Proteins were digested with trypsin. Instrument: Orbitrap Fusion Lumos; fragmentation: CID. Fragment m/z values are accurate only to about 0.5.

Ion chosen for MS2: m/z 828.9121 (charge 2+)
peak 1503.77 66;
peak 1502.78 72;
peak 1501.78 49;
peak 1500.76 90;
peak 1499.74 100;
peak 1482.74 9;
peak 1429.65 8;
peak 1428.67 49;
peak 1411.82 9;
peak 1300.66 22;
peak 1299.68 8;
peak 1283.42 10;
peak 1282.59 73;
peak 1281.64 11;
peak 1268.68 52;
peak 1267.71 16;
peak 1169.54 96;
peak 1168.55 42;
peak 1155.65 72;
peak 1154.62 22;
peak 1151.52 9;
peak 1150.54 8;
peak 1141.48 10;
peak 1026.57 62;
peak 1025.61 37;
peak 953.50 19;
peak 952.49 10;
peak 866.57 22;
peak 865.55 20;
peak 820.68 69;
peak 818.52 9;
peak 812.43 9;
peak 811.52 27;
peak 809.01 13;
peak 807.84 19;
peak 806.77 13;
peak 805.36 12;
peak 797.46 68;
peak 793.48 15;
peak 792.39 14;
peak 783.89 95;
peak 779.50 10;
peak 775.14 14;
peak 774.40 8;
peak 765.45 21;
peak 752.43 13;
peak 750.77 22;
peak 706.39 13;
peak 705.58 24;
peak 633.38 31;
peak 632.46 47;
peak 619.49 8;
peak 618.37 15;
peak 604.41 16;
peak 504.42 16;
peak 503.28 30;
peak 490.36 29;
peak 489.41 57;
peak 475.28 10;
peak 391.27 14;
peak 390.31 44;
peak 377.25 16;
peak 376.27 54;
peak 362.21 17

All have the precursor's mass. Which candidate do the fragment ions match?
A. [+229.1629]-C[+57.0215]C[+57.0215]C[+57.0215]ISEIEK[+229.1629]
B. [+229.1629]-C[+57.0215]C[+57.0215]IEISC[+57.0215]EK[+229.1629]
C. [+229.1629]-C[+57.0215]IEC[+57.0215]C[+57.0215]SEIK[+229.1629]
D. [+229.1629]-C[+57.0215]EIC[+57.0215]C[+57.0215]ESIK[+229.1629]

Candidate C. Totals of matched b and y ions: 5 for A, 7 for B, 15 for C and 12 for D.

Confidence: firm
Fragment matches: a1 at 362.21, y1 at 376.27, y1+i at 377.25, b1 at 390.31, b1+i at 391.27, a2 at 475.28, y2 at 489.41, b2 at 503.28, a3 at 604.41, y3 at 618.37, y3+i at 619.49, b3 at 632.46, y4 at 705.58, y4+i at 706.39, b4-H2O at 774.40, b4 at 792.39, y5 at 865.55, b5 at 952.49, y6 at 1025.61, b7-H2O at 1150.54, y7 at 1154.62, b7 at 1168.55, y8 at 1267.71, b8 at 1281.64